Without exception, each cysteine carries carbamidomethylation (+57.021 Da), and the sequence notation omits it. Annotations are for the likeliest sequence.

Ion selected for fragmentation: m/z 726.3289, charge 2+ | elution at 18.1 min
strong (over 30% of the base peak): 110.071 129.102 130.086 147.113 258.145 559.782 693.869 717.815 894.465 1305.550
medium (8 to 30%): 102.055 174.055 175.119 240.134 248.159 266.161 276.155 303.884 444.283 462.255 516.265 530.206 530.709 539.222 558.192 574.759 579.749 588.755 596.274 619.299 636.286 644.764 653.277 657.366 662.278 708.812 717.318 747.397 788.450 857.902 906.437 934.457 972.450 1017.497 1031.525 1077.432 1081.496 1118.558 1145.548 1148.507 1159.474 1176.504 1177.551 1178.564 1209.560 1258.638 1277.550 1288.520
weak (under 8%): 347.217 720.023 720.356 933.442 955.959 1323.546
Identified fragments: 147.113 [y(1) +K], 276.155 [y(2) +E], 462.255 [y(4) +SV], 747.397 [y(6) +RE], 894.465 [y(7) +F], 1031.525 [y(8) +H], 516.265 [y(8)++], 1118.558 [y(9) +S], 559.782 [y(9)++], 558.192 [b(4)], 1077.432 [b(8)], 539.222 [b(8)++], 1176.504 [b(9) +V], 588.755 [b(9)++], 1305.550 [b(10) +E], 653.277 [b(10)++], 129.102 [y(1)-H2O], 130.086 [y(1)-NH3], 258.145 [y(2)-H2O], 530.709 [b(8)-NH3++], 1159.474 [b(9)-NH3], 579.749 [b(9)-H2O++], 1288.520 [b(10)-NH3], 644.764 [b(10)-NH3++], 1148.507 [a(9)], 1277.550 [a(10)], 717.318 [parent-H2O++], 717.815 [parent-NH3++], 102.055 [imm. E], 110.071 [imm. H]
Peptide matches:
* W(diox)DSHFRESVEK [fairly high]
PTMs: dioxidation on W1 | Molecular formula: C63H90N18O22 | Intensity explained: 66% | Bonds covered: 8 of 10 | Protein: MICOS complex subunit MIC60 (IMMT, Q16891) | Position in protein: 67-77 | Protein's organism: Homo sapiens

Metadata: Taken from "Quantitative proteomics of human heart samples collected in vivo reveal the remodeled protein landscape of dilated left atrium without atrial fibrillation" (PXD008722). organism=Homo sapiens. Sample details: material: right atrium biopsy; clinical group: mitral valve regurgitation; fraction: 3. For digestion, trypsin was used. Fragmentation: HCD; instrument: Q Exactive.